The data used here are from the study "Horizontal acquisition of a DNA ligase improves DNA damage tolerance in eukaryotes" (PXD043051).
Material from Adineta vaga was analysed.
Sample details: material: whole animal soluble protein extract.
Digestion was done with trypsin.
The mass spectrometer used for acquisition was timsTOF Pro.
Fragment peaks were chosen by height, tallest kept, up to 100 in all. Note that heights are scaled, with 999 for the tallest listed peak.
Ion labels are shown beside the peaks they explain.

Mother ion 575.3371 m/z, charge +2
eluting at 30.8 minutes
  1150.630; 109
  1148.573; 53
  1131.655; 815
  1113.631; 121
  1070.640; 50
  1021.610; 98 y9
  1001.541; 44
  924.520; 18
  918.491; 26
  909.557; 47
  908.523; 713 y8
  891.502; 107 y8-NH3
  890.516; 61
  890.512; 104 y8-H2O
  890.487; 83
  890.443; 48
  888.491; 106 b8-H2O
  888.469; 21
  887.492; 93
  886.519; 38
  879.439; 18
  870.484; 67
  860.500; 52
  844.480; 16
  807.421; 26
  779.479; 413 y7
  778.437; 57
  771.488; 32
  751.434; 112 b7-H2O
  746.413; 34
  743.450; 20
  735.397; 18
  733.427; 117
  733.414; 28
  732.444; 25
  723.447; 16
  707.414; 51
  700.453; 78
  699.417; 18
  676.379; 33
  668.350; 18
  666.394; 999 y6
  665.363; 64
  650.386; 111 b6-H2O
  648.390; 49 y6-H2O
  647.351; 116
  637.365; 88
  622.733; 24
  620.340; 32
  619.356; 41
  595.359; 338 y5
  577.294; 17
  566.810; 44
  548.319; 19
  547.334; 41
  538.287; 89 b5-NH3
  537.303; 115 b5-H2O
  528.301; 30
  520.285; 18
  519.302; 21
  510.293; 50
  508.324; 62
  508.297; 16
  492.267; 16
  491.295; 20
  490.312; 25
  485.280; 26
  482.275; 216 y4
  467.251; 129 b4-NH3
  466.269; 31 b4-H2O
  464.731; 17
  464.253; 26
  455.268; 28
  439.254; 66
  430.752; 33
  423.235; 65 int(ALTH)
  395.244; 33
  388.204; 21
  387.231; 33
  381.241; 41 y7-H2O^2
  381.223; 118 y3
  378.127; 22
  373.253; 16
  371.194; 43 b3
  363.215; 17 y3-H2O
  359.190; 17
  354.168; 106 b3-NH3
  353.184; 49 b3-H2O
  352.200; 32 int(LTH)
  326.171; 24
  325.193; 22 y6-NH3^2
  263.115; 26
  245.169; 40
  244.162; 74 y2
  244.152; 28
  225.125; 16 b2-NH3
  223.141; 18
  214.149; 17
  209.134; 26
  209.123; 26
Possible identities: {"QIELALTHPK": "99%"}
Modifications: none
Formula: C52H88N14O15
Calculated mass: 1148.6554 Da
Intensity explained: 54%
Neutral mass: 1148.660 Da
Order not shown by the fragments: P9-K10